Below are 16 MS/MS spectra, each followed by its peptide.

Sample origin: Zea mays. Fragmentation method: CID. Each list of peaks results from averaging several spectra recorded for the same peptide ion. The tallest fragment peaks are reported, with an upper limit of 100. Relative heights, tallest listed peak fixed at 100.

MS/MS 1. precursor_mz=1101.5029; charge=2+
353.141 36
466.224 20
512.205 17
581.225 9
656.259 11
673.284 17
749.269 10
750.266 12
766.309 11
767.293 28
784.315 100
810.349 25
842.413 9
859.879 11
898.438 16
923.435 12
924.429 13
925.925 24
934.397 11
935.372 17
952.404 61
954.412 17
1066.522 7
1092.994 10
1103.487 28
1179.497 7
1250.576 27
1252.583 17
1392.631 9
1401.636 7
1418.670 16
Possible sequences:
  FNYSSGQPAPETITDQIYGN - probable
Assignments:
* 353.14 = y3 +YGN
* 466.22 = y4 +I
* 810.35 = y7 +TDQ
* 923.44 = y8 +I
* 1250.58 = y11 +PET
* 1418.67 = y13 +PA
* 512.21 = b4
* 656.26 = b6 +SG
* 784.32 = b7 +Q
* 952.40 = b9 +PA
* 1392.63 = b13
* 1401.64 = y13-17
* 581.23 = b5-18
* 766.31 = b7-18
* 767.29 = b7-17
* 934.40 = b9-18
* 935.37 = b9-17
* 924.43 = y8 isotope

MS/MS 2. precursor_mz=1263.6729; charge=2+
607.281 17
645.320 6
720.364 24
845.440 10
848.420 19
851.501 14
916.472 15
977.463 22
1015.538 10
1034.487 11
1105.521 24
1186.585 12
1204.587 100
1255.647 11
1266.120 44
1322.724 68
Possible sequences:
  FC(cam)SIVLQEGAVPPLVALSQSGTPR - probable
Assignments:
* 645.32 = y6
* 845.44 = y8 +LS
* 916.47 = y9 +A
* 1015.54 = y10 +V
* 1322.72 = y13 +PPL
* 607.28 = b5
* 720.36 = b6 +L
* 848.42 = b7 +Q
* 977.46 = b8 +E
* 1034.49 = b9 +G
* 1105.52 = b10 +A
* 1204.59 = b11 +V
* 1186.59 = b11-18

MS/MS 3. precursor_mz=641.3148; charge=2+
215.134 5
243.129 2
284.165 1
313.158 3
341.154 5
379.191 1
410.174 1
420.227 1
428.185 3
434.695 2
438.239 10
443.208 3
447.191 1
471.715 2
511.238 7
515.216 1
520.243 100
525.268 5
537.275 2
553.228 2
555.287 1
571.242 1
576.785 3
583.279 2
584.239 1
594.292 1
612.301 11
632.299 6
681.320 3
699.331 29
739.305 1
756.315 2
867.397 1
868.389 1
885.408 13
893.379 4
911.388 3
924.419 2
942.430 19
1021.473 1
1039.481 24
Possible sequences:
  ELPGWSSSPGHK - secure
Assignments:
* 284.17 = y2 +HK
* 438.24 = y4 +PG
* 525.27 = y5 +S
* 612.30 = y6 +S
* 699.33 = y7 +S
* 885.41 = y8 +W
* 443.21 = y8^2
* 942.43 = y9 +G
* 471.72 = y9^2
* 1039.48 = y10 +P
* 520.24 = y10^2
* 576.79 = y11^2 +L
* 243.13 = b2 +EL
* 583.28 = b5 +PGW
* 420.23 = y4-18
* 594.29 = y6-18
* 681.32 = y7-18
* 867.40 = y8-18
* 868.39 = y8-17
* 434.70 = y8-17^2
* 924.42 = y9-18
* 1021.47 = y10-18
* 511.24 = y10-18^2
* 379.19 = b4-18
* 215.13 = a2
* 555.29 = a5
* 632.30 = p-18^2
* 341.15 = internal PGW
* 428.19 = internal PGWS
* 515.22 = internal PGWSS

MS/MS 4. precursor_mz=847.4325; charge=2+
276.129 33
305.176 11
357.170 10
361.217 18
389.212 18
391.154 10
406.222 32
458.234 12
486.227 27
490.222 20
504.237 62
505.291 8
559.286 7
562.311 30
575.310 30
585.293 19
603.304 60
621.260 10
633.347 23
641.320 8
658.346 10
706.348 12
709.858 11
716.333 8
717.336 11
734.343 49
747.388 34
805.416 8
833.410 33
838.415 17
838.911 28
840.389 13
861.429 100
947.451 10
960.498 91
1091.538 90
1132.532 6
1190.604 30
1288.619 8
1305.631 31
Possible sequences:
  FGALDVMVNNAGVTGTK - secure
Assignments:
* 305.18 = y3 +GTK
* 406.22 = y4 +T
* 505.29 = y5 +V
* 562.31 = y6 +G
* 633.35 = y7 +A
* 747.39 = y8 +N
* 861.43 = y9 +N
* 960.50 = y10 +V
* 1091.54 = y11 +M
* 1190.60 = y12 +V
* 1305.63 = y13 +D
* 709.86 = y14^2 +L
* 276.13 = b3 +FGA
* 389.21 = b4 +L
* 504.24 = b5 +D
* 603.30 = b6 +V
* 734.34 = b7 +M
* 833.41 = b8 +V
* 947.45 = b9 +N
* 1132.53 = b11 +NA
* 1288.62 = b13 +GV
* 486.23 = b5-18
* 585.29 = b6-18
* 716.33 = b7-18
* 361.22 = a4
* 575.31 = a6
* 706.35 = a7
* 805.42 = a8
* 838.42 = p-18^2
* 838.91 = p-17^2
* 357.17 = internal GALD

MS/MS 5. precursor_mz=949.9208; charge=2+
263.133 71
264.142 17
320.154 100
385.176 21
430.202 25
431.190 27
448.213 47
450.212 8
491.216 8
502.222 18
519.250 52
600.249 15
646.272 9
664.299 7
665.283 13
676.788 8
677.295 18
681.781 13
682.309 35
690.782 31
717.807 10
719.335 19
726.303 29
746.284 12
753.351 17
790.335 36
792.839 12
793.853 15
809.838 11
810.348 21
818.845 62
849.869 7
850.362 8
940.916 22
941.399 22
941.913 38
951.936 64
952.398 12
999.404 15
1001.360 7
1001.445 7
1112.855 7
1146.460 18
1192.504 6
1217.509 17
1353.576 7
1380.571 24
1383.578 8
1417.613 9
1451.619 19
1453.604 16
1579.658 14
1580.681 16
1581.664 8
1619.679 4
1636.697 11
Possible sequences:
  EAGGPAYHDTFAYAQGPF - secure
Assignments:
* 263.13 = y2 +PF
* 320.15 = y3 +G
* 448.21 = y4 +Q
* 519.25 = y5 +A
* 682.31 = y6 +Y
* 753.35 = y7 +A
* 1001.45 = y9 +TF
* 792.84 = y14^2
* 849.87 = y16^2 +GG
* 646.27 = b7
* 999.40 = b10 +HDT
* 1146.46 = b11 +F
* 1217.51 = b12 +A
* 1380.57 = b13 +Y
* 690.78 = b13^2
* 1451.62 = b14 +A
* 726.30 = b14^2
* 1579.66 = b15 +Q
* 790.34 = b15^2
* 1636.70 = b16 +G
* 818.85 = b16^2
* 430.20 = y4-18
* 431.19 = y4-17
* 502.22 = y5-17
* 665.28 = y6-17
* 600.25 = b12-18^2
* 681.78 = b13-18^2
* 1619.68 = b16-17
* 809.84 = b16-18^2
* 940.92 = p-18^2
* 941.40 = p-17^2
* 810.35 = b16-18^2 isotope
* 850.36 = y16^2 isotope
* 941.91 = p-17^2 isotope
* 1580.68 = b15 isotope
* 1581.66 = b15 2nd isotope

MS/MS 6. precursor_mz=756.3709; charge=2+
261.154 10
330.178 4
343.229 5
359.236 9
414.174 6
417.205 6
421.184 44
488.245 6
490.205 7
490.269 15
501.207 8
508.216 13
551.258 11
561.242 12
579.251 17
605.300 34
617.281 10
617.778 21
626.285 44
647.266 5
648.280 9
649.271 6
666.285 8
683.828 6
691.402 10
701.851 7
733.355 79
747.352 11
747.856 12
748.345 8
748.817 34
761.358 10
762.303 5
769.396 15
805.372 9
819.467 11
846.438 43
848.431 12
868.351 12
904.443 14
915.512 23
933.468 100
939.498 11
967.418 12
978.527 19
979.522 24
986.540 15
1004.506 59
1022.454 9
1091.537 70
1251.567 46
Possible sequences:
  FLC(cam)SASLQDMIAR - secure
Assignments:
* 359.24 = y3 +IAR
* 490.27 = y4 +M
* 605.30 = y5 +D
* 733.36 = y6 +Q
* 846.44 = y7 +L
* 933.47 = y8 +S
* 1004.51 = y9 +A
* 1091.54 = y10 +S
* 1251.57 = y11 +C(cam)
* 626.29 = y11^2
* 261.15 = b2 +FL
* 421.18 = b3 +C(cam)
* 508.22 = b4 +S
* 579.25 = b5 +A
* 666.29 = b6 +S
* 1022.45 = b9 +LQD
* 617.28 = y11-18^2
* 617.78 = y11-17^2
* 490.21 = b4-18
* 561.24 = b5-18
* 761.36 = b7-18
* 551.26 = a5
* 747.35 = p-18^2
* 747.86 = p-18^2 isotope
* 748.35 = p-18^2 2nd isotope

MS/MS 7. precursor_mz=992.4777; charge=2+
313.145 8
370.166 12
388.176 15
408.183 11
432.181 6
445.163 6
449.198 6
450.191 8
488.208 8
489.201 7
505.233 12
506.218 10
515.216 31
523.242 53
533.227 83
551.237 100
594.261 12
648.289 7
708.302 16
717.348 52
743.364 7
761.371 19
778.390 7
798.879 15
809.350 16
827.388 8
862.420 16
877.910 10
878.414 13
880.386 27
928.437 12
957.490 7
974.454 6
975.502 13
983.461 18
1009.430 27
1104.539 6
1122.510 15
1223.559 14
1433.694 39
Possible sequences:
  GATTGYPLTLEATNWC(cam)TK - secure
Assignments:
* 408.18 = y3 +C(cam)TK
* 594.26 = y4 +W
* 708.30 = y5 +N
* 809.35 = y6 +T
* 880.39 = y7 +A
* 1009.43 = y8 +E
* 1122.51 = y9 +L
* 1223.56 = y10 +T
* 1433.69 = y12 +PL
* 717.35 = y12^2
* 798.88 = y13^2 +Y
* 827.39 = y14^2 +G
* 877.91 = y15^2 +T
* 928.44 = y16^2 +T
* 388.18 = b5
* 551.24 = b6 +Y
* 648.29 = b7 +P
* 761.37 = b8 +L
* 862.42 = b9 +T
* 975.50 = b10 +L
* 1104.54 = b11 +E
* 313.15 = b4-18
* 370.17 = b5-18
* 533.23 = b6-18
* 743.36 = b8-18
* 957.49 = b10-18
* 523.24 = a6
* 983.46 = p-18^2
* 878.41 = y15^2 isotope

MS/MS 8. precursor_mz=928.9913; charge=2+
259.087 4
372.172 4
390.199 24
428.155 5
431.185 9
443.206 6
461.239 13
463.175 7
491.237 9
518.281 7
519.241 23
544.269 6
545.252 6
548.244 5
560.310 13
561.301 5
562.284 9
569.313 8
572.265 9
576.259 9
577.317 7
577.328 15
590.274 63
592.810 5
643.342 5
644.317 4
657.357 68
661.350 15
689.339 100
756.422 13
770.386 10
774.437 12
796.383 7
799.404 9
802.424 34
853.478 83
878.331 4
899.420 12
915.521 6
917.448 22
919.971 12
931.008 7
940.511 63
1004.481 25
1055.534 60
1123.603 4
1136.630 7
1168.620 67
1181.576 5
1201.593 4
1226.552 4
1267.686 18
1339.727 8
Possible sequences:
  FLEEAVLDSPVPVAGASR - secure
Assignments:
* 461.24 = y5
* 560.31 = y6 +V
* 657.36 = y7 +P
* 756.42 = y8 +V
* 853.48 = y9 +P
* 940.51 = y10 +S
* 1055.53 = y11 +D
* 1168.62 = y12 +L
* 1267.69 = y13 +V
* 390.20 = b3 +FLE
* 519.24 = b4 +E
* 590.27 = b5 +A
* 689.34 = b6 +V
* 802.42 = b7 +L
* 917.45 = b8 +D
* 1004.48 = b9 +S
* 661.35 = y14-17^2
* 572.27 = b5-18
* 491.24 = a4
* 562.28 = a5
* 774.44 = a7
* 919.97 = p-18^2
* 259.09 = internal EE
* 372.17 = internal LEE
* 443.21 = internal LEEA

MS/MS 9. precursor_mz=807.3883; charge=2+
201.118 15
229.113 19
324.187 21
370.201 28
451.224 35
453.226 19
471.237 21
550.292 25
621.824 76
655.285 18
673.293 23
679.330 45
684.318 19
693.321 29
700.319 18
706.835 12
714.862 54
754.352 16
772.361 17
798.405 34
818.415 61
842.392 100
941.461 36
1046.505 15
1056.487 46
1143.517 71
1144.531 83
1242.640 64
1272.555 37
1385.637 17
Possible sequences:
  EVLESDVYEVFER - secure
Assignments:
* 451.22 = y3 +FER
* 550.29 = y4 +V
* 679.33 = y5 +E
* 842.39 = y6 +Y
* 941.46 = y7 +V
* 1056.49 = y8 +D
* 1143.52 = y9 +S
* 1272.56 = y10 +E
* 1385.64 = y11 +L
* 693.32 = y11^2
* 229.11 = b2 +EV
* 471.24 = b4 +LE
* 673.29 = b6 +SD
* 772.36 = b7 +V
* 684.32 = y11-18^2
* 324.19 = b3-18
* 453.23 = b4-18
* 655.29 = b6-18
* 754.35 = b7-18
* 201.12 = a2
* 1144.53 = y9 isotope

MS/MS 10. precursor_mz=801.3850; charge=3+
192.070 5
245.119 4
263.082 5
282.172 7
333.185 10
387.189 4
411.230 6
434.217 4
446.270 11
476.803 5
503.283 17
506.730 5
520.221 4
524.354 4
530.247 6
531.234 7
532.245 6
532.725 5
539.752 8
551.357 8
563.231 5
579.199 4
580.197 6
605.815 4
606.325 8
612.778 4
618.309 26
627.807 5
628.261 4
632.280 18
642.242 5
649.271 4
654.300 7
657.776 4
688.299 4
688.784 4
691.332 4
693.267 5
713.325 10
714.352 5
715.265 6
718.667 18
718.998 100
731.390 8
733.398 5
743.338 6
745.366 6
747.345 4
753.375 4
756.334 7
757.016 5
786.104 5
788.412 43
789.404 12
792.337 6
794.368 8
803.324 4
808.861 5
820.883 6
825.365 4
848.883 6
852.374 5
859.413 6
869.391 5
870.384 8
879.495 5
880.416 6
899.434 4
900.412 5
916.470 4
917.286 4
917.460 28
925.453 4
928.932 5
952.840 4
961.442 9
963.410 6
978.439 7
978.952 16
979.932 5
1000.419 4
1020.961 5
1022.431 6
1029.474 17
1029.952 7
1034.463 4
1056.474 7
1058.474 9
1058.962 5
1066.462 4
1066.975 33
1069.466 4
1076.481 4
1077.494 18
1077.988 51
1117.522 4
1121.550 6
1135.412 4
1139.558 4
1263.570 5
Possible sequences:
  GLVPLAGSNNESWC(cam)Q(deam)GLDGLASR - secure
Assignments:
* 333.19 = y3 +ASR
* 446.27 = y4 +L
* 503.28 = y5 +G
* 618.31 = y6 +D
* 731.39 = y7 +L
* 788.41 = y8 +G
* 917.46 = y9 +Q(deam)
* 1077.49 = y10 +C(cam)
* 1263.57 = y11 +W
* 632.28 = y11^2
* 1066.98 = y20^2
* 551.36 = b6
* 1139.56 = b12
* 245.12 = y2-17
* 714.35 = y7-17
* 899.43 = y9-18
* 900.41 = y9-17
* 530.25 = y10-18^2
* 1058.47 = y20-17^2
* 1121.55 = b12-18
* 789.40 = y8 isotope
* 1058.96 = y20-17^2 isotope

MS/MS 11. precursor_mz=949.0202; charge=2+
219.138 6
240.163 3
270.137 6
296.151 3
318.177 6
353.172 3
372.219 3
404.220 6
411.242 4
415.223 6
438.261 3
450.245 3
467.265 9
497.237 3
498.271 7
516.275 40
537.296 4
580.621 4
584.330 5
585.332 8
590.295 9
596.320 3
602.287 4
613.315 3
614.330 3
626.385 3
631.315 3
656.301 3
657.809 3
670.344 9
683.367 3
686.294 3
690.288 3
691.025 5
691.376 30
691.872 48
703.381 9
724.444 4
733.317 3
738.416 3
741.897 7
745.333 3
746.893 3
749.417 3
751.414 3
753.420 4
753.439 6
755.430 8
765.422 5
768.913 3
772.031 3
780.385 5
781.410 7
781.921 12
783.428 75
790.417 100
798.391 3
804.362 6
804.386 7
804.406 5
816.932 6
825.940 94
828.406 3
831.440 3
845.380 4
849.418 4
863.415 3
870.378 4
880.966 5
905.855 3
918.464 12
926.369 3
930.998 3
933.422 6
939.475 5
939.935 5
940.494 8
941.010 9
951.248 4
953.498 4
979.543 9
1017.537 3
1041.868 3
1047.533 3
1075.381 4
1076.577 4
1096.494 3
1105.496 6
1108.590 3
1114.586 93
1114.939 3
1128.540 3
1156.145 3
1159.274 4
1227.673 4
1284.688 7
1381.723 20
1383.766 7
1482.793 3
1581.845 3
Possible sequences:
  FVAPTPGIPVSQIWTQR - secure
Assignments:
* 404.22 = y3 +TQR
* 590.30 = y4 +W
* 703.38 = y5 +I
* 831.44 = y6 +Q
* 918.46 = y7 +S
* 1017.54 = y8 +V
* 1114.59 = y9 +P
* 1227.67 = y10 +I
* 614.33 = y10^2
* 1284.69 = y11 +G
* 1381.72 = y12 +P
* 691.38 = y12^2
* 1482.79 = y13 +T
* 741.90 = y13^2
* 790.42 = y14^2 +P
* 825.94 = y15^2 +A
* 318.18 = b3 +FVA
* 415.22 = b4 +P
* 516.28 = b5 +T
* 613.32 = b6 +P
* 670.34 = b7 +G
* 783.43 = b8 +I
* 979.54 = b10 +PV
* 781.41 = y14-18^2
* 781.92 = y14-17^2
* 816.93 = y15-18^2
* 498.27 = b5-18
* 765.42 = b8-18
* 585.33 = a6
* 755.43 = a8
* 940.49 = p-17^2
* 270.14 = internal APT
* 296.15 = internal PTP
* 353.17 = internal PTPG
* 691.87 = y12^2 isotope
* 941.01 = p-17^2 isotope

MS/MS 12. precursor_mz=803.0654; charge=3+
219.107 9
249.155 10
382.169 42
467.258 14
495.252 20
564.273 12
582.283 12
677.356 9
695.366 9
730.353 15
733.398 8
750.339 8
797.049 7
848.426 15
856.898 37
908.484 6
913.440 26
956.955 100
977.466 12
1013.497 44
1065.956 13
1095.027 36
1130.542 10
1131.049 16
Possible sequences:
  FAYISLGRPDYFEDSDTVALK - secure
Assignments:
* 733.40 = y7
* 848.43 = y8 +D
* 977.47 = y9 +E
* 750.34 = y13^2
* 856.90 = y15^2 +GR
* 913.44 = y16^2 +L
* 956.96 = y17^2 +S
* 1013.50 = y18^2 +I
* 1095.03 = y19^2 +Y
* 730.35 = y19^3
* 1130.54 = y20^2 +A
* 219.11 = b2 +FA
* 382.17 = b3 +Y
* 495.25 = b4 +I
* 582.28 = b5 +S
* 695.37 = b6 +L
* 908.48 = b8 +GR
* 564.27 = b5-18
* 677.36 = b6-18
* 467.26 = a4
* 797.05 = p-18^3
* 1131.05 = y20^2 isotope

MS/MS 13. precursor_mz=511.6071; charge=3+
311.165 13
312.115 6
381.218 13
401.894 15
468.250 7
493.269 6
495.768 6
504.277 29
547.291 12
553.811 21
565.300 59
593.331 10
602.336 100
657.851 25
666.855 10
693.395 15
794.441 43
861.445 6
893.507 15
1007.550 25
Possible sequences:
  EAEPVNVTKPSPHK - secure
Assignments:
* 381.22 = y3 +PHK
* 468.25 = y4 +S
* 565.30 = y5 +P
* 693.40 = y6 +K
* 794.44 = y7 +T
* 893.51 = y8 +V
* 1007.55 = y9 +N
* 504.28 = y9^2
* 553.81 = y10^2 +V
* 602.34 = y11^2 +P
* 401.89 = y11^3
* 666.86 = y12^2 +E
* 547.29 = y5-18
* 495.77 = y9-17^2
* 593.33 = y11-18^2
* 657.85 = y12-18^2
* 312.12 = b3-18
* 311.17 = internal PVN

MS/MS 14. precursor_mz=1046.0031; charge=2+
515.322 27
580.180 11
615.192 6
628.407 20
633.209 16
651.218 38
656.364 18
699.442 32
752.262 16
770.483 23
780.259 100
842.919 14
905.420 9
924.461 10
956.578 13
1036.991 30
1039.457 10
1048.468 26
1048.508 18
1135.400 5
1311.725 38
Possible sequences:
  EDYDGAEPSGNSVAAINLIR - probable
Assignments:
* 515.32 = y4
* 628.41 = y5 +I
* 699.44 = y6 +A
* 770.48 = y7 +A
* 956.58 = y9 +SV
* 1311.73 = y13
* 656.36 = y13^2
* 580.18 = b5
* 651.22 = b6 +A
* 780.26 = b7 +E
* 1135.40 = b11
* 633.21 = b6-18
* 752.26 = a7
* 1036.99 = p-18^2

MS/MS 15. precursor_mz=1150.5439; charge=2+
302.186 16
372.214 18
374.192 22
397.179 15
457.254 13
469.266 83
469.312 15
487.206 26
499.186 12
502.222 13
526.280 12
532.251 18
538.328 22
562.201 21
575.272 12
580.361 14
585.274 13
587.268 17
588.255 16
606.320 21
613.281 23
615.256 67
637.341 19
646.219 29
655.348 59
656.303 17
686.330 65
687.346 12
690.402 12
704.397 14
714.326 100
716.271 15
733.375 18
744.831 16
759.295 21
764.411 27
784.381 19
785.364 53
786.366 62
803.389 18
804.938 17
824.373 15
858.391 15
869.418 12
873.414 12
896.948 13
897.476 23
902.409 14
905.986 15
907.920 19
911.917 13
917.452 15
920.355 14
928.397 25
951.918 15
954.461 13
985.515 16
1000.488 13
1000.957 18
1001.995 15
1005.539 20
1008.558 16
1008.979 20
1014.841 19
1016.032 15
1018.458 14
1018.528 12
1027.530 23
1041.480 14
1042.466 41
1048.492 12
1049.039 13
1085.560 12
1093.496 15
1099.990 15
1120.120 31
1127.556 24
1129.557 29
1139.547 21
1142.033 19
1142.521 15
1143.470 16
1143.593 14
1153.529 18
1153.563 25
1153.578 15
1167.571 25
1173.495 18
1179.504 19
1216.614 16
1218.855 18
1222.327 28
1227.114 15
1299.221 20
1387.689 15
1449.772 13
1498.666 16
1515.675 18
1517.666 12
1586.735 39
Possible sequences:
  GGWWAGVAQEMTEIEWPAPGK - secure
Assignments:
* 372.21 = y4
* 469.27 = y5 +P
* 655.35 = y6 +W
* 784.38 = y7 +E
* 897.48 = y8 +I
* 1127.56 = y10 +TE
* 1387.69 = y12 +EM
* 1515.68 = y13 +Q
* 1586.74 = y14 +A
* 1000.49 = y18^2
* 1093.50 = y19^2 +W
* 487.21 = b4
* 615.26 = b6 +AG
* 714.33 = b7 +V
* 785.36 = b8 +A
* 1042.47 = b10 +QE
* 1173.50 = b11 +M
* 1498.67 = b14-18
* 587.27 = a6
* 686.33 = a7
* 1142.03 = p-17^2
* 1142.52 = p-17^2 isotope

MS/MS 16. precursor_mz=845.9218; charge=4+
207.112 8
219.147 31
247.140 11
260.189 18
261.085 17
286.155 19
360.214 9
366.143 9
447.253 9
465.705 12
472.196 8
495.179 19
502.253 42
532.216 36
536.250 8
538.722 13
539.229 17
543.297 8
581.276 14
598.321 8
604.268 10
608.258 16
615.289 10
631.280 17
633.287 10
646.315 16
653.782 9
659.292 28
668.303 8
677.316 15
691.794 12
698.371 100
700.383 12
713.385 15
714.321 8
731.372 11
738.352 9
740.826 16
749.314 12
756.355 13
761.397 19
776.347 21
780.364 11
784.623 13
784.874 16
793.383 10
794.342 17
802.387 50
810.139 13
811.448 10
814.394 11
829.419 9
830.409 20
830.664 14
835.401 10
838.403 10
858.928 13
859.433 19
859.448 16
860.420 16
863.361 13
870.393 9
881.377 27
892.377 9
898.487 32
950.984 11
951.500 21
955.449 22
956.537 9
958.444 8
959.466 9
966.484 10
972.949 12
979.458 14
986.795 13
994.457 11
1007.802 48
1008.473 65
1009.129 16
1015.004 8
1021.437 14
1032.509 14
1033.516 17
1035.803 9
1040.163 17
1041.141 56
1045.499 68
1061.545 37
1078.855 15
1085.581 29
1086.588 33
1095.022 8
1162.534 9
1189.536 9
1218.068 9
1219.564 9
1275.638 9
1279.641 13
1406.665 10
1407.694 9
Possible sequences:
  FVLSAGHGC(cam)M(ox)LQYALLHLAGYDSVKEEDLK - secure
Assignments:
* 260.19 = y2 +LK
* 633.29 = y5 +EED
* 761.40 = y6 +K
* 677.32 = y12^2
* 802.39 = y14^2 +HL
* 858.93 = y15^2 +L
* 950.98 = y17^2 +AL
* 1032.51 = y18^2 +Y
* 731.37 = y19^3 +Q
* 1007.80 = y27^3
* 1045.50 = y28^3 +L
* 247.14 = b2 +FV
* 360.21 = b3 +L
* 447.25 = b4 +S
* 538.72 = b10^2
* 1189.54 = b11 +L
* 659.29 = b12^2 +Q
* 740.83 = b13^2 +Y
* 776.35 = b14^2 +A
* 1041.14 = b28^3
* 1078.86 = b29^3 +L
* 615.29 = y5-18
* 604.27 = y10-18^2
* 668.30 = y12-18^2
* 793.38 = y14-18^2
* 1218.07 = y21-17^2
* 219.15 = a2
* 539.23 = b10^2 isotope
* 859.43 = y15^2 isotope
* 951.50 = y17^2 isotope